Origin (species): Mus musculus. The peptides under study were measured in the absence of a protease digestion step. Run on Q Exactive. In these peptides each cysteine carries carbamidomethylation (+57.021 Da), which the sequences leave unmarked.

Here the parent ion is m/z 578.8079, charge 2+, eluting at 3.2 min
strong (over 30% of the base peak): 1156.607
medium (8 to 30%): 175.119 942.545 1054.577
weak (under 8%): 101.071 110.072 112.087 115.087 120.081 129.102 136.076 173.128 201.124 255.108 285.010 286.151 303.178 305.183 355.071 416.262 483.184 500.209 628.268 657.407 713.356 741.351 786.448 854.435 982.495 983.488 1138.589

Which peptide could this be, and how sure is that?
1. GGAGGAEQLLGAR: 99%

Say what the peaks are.
precursor = 1156.607; y1 = 175.119; b9 = 741.351; b10 = 854.435; y7 = 786.448; y6 = 657.407; a9 = 713.356; y3-NH3 = 286.151; b8 = 628.268; immonium Q = 101.071; y4 = 416.262; immonium R-NH3 = 112.087; b7 = 500.209; b12 = 982.495; y3 = 303.178

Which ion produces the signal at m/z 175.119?
For m/z 175.119, the assignment is y1: the last residue (R), charge 1+.

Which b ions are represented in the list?
b7, b8, b9, b10 and b12.

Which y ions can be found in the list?
y1, y3, y4, y6 and y7.

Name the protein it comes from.
Homeobox protein engrailed-2 (En2, P09066), residues 106 to 118.